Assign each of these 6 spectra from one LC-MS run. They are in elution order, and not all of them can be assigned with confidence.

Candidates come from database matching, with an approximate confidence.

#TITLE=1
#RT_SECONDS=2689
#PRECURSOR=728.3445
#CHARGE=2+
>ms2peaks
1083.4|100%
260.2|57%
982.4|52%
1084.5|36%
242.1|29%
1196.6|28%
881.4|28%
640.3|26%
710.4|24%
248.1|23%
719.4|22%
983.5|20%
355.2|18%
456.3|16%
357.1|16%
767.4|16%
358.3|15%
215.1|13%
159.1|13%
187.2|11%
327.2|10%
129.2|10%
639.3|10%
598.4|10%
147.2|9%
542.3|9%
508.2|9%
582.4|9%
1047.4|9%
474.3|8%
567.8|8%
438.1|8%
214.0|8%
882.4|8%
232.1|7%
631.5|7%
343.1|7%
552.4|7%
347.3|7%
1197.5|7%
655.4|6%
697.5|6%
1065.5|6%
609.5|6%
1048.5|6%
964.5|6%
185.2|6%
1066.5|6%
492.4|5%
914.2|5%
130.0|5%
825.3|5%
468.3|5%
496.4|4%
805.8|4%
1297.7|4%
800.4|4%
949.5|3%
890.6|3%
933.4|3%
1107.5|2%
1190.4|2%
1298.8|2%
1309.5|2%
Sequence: TGTLTTNQ[+0.9840]MC[+57.0215]VTK
Probability: 0.55
Other possibilities: TGTLTTN[+0.9840]QMC[+57.0215]VTK - 0.10
Same sequence; the site is what is uncertain.
Fragment annotation under the best match: 147.2 y1; 248.1 y2; 347.3 y3; 767.4 y6; 881.4 y7; 982.4 y8; 1083.4 y9; 542.3 y9^2; 1196.6 y10; 1297.7 y11; 159.1 b2; 260.2 b3; 474.3 b5; 949.5 b9; 1309.5 b12; 129.2 y1-18; 964.5 y8-18; 1065.5 y9-18; 242.1 b3-18; 355.2 b4-18; 456.3 b5-18; 800.4 b8-18; 1190.4 b11-18; 232.1 a3; 719.4 parent-18^2; 882.4 y7 iso1; 983.5 y8 iso1; 1084.5 y9 iso1; 1197.5 y10 iso1; 1298.8 y11 iso1

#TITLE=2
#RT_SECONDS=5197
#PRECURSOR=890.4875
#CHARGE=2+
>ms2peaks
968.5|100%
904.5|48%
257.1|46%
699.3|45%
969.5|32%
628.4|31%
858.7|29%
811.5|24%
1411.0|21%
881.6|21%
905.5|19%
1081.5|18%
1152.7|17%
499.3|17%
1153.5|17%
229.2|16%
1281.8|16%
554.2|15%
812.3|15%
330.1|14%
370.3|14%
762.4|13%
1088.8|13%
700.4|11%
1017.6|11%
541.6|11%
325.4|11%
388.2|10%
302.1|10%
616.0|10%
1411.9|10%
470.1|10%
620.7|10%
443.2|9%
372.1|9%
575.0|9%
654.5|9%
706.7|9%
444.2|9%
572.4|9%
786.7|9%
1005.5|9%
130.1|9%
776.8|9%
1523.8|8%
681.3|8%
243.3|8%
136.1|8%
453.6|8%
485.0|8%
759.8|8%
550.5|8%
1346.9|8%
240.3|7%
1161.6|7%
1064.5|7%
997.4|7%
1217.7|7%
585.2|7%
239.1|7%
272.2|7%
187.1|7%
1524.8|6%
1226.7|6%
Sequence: [+42.0106]-TIIEEAIPMVSGPKPR
Probability: 0.90
Other possibilities: none
Theoretical neutral mass: 1778.9601 Da | Bonds covered: 8 of 15 | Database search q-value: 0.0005 | Protein match: Vitellogenin 7 precursor (vtg7, A3KMS4) | Order not fixed by the main ion series: T1-I2, P8-S11, G12-K14, P15-R16
Fragment annotation: 272.2 y2; 554.2 y5; 968.5 y9; 485.0 y9^2; 1081.5 y10; 541.6 y10^2; 1152.7 y11; 1281.8 y12; 1411.0 y13; 1523.8 y14; 762.4 y14^2; 257.1 b2; 370.3 b3; 499.3 b4; 628.4 b5; 699.3 b6; 1226.7 b11; 1064.5 y10-17; 239.1 b2-18; 681.3 b6-18; 229.2 a2; 881.6 parent-18^2; 700.4 b6 iso1; 969.5 y9 iso1; 1411.9 y13 iso1; 1524.8 y14 iso1

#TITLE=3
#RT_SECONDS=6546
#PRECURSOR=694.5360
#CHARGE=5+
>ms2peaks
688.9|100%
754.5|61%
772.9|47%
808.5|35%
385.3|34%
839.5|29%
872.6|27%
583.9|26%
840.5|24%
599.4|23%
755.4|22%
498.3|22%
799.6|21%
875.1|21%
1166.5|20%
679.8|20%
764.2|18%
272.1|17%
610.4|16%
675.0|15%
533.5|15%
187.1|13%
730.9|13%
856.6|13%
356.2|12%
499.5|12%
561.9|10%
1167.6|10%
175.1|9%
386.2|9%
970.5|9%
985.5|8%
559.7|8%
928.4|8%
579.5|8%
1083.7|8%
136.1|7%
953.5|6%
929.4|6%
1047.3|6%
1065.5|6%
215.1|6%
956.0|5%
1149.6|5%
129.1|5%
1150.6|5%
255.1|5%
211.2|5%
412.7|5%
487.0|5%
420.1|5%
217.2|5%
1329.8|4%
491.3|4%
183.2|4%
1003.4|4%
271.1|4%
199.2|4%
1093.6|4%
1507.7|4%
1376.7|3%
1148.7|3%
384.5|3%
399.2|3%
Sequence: no reliable match

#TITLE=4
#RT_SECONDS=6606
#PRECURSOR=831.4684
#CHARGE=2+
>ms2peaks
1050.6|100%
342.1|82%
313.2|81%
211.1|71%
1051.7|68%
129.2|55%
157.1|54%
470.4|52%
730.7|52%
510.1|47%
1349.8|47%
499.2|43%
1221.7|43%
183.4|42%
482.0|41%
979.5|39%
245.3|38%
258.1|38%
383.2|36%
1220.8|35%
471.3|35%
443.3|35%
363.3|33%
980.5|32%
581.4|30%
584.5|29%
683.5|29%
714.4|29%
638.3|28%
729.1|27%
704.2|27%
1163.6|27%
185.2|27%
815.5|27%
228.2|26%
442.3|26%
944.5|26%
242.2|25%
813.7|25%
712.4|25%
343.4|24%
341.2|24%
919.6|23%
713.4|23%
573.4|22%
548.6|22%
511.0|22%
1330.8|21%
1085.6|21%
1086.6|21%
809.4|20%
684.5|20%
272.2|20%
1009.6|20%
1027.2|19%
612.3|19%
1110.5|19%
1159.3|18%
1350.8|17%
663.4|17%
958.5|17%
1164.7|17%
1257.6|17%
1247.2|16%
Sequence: ALQEGIAFQYAKPLL
Probability: 0.99
Other possibilities: none
Theoretical neutral mass: 1660.9188 Da | Bonds covered: 10 of 14 | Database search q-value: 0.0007 | Termini: one end was not made by the enzyme | Order not fixed by the main ion series: A1-L2, F8-Q9, Y10-A11
Fragment annotation: 245.3 y2; 342.1 y3; 470.4 y4; 979.5 y8; 1050.6 y9; 1163.6 y10; 1220.8 y11; 1349.8 y12; 185.2 b2; 313.2 b3; 442.3 b4; 499.2 b5; 612.3 b6; 683.5 b7; 958.5 b9; 228.2 y2-17; 815.5 y7-17; 157.1 a2; 1051.7 y9 iso1; 1164.7 y10 iso1; 1350.8 y12 iso1

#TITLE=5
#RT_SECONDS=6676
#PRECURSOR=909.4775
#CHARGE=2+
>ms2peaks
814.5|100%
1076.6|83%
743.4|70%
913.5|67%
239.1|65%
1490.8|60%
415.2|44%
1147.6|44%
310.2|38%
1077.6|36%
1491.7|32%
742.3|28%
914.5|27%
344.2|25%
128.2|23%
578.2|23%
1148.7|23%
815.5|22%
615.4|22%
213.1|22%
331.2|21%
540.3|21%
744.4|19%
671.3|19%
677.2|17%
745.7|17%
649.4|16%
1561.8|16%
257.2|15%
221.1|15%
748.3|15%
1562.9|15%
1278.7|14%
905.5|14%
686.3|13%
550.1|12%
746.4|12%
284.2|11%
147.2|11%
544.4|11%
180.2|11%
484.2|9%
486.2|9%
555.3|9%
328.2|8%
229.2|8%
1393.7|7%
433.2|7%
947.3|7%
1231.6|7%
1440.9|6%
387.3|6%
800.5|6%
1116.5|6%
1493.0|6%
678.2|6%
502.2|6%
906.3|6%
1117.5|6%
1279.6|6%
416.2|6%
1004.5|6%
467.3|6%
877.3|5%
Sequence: [+42.0106]-ITAPDMAYVAGAANVAIK
Probability: 0.75
Other possibilities: none
Fragment annotation: 147.2 y1; 331.2 y3; 544.4 y5; 615.4 y6; 686.3 y7; 743.4 y8; 814.5 y9; 913.5 y10; 1076.6 y11; 1147.6 y12; 1278.7 y13; 1393.7 y14; 1490.8 y15; 745.7 y15^2; 1561.8 y16; 257.2 b2; 328.2 b3; 540.3 b5; 671.3 b6; 742.3 b7; 905.5 b8; 1004.5 b9; 239.1 b2-18; 310.2 b3-18; 128.2 a1; 229.2 a2; 877.3 a8; 744.4 y8 iso1; 815.5 y9 iso1; 906.3 b8 iso1; 914.5 y10 iso1; 1077.6 y11 iso1; 1148.7 y12 iso1; 1279.6 y13 iso1; 1491.7 y15 iso1; 1562.9 y16 iso1

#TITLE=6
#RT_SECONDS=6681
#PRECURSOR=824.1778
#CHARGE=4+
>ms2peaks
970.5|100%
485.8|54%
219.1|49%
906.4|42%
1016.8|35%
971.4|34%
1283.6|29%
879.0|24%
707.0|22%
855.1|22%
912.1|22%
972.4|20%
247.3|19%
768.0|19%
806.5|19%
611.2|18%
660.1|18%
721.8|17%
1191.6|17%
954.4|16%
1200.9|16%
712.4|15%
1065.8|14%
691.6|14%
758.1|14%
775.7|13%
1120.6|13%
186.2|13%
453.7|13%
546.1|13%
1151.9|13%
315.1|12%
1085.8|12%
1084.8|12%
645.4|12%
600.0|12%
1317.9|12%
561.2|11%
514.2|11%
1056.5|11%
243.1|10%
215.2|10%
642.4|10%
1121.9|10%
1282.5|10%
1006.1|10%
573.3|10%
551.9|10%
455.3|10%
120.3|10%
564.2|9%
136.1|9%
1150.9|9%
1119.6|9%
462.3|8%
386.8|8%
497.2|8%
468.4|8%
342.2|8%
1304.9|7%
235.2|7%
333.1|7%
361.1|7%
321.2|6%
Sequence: VFGQEVAYVNFDK[+57.0215]TIIEEAIPM[+15.9949]ATGPKPR
Probability: 0.55
Other possibilities: VFGQEVAYVNFD[+57.0215]KTIIEEAIPM[+15.9949]ATGPKPR - 0.15
Same sequence; the site is what is uncertain.
Fragment annotation under the best match: 497.2 y4; 970.5 y9; 485.8 y9^2; 1283.6 y12; 707.0 y13^2; 768.0 y20^3; 1200.9 y21^2; 1282.5 y22^2; 1317.9 y23^2; 879.0 y23^3; 912.1 y24^3; 1016.8 y27^3; 247.3 b2; 561.2 b5; 660.1 b6; 1006.1 b17^2; 219.1 a2; 136.1 imm Y; 971.4 y9 iso1

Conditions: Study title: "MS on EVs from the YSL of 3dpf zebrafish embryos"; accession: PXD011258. The analysed material came from Danio rerio. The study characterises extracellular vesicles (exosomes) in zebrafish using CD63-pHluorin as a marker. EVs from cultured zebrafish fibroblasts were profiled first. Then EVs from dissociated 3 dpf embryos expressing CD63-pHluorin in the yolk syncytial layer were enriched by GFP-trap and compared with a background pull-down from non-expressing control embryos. Recorded for this sample: material: extracellular vesicles. Digestion enzyme: trypsin. Data were collected with HCD fragmentation on LTQ Orbitrap. Fragment tolerance: 0.5 m/z.